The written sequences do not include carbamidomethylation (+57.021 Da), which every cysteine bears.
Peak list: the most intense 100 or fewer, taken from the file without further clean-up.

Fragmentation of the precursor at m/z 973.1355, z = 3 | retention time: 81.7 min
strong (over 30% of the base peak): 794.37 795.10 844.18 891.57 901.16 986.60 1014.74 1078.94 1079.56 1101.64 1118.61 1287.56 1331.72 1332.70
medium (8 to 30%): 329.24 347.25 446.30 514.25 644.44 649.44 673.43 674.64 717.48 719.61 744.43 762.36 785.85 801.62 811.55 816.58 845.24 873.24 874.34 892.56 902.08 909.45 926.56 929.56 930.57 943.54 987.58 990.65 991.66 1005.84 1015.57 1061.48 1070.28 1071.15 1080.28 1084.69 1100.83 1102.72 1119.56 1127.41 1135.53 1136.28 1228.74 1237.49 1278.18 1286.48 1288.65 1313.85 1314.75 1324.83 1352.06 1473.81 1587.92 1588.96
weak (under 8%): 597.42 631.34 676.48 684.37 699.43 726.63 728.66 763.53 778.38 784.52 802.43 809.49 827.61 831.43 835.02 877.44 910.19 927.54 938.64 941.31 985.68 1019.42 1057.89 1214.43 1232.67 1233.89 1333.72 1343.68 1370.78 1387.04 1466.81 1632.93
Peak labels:
* 329.24 = y3-H2O+
* 347.25 = y3+
* 446.30 = y4+
* 631.34 = b6-H2O+
* 644.44 = y11++
* 649.44 = b6+
* 673.43 = y6+
* 744.43 = b7-H2O+
* 762.36 = b7+
* 763.53 = b7+ M+1
* 784.52 = y7-NH3+
* 794.37 = y14++
* 801.62 = y7+
* 802.43 = y7+ M+1
* 891.57 = b8+
* 892.56 = b8+ M+1
* 929.56 = y8+
* 930.57 = y8+ M+1
* 986.60 = y9+
* 987.58 = y9+ M+1
* 990.65 = b9+
* 991.66 = b9+ M+1
* 1078.94 = y19++
* 1101.64 = y10+
* 1102.72 = y10+ M+1
* 1118.61 = b10+
* 1119.56 = b10+ M+1
* 1135.53 = y20++
* 1232.67 = b11+
* 1286.48 = b23++
* 1287.56 = y11+
* 1288.65 = y11+ M+1
* 1314.75 = b12-NH3+
* 1331.72 = b12+
* 1332.70 = b12+ M+1
Proposed peptide: FEGTDVIEVQNVNGQWDGQQNLVEAK, probability 99%
Modifications: none
Formula: C126H193N35O45
Explained intensity: 47%
Backbone bonds with an ion: 15 of 25
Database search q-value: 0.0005
Source protein: ABC transporter ATP binding protein (mhp611, Q5ZZU6)
Precursor neutral mass: 2916.385 Da
Residues whose order the peaks leave open: F1-V6, N13-Q15, N21-L22, E24-K26

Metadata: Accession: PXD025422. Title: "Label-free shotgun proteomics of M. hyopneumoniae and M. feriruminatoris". Organisms in this study: Mesomycoplasma hyopneumoniae 232 and Mycoplasma feriruminatoris. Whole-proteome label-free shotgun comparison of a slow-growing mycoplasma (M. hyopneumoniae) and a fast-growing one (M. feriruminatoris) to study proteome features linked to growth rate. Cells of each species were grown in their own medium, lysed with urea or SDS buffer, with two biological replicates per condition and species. Sample conditions: strain: 232; material: cells; medium: Hayflick medium without glucose with 0.5% sodium pyruvate; time: 48 h growth. Proteolytic enzyme: trypsin. Acquisition: CID on LTQ Orbitrap Velos. Fragment tolerance: 0.5 m/z.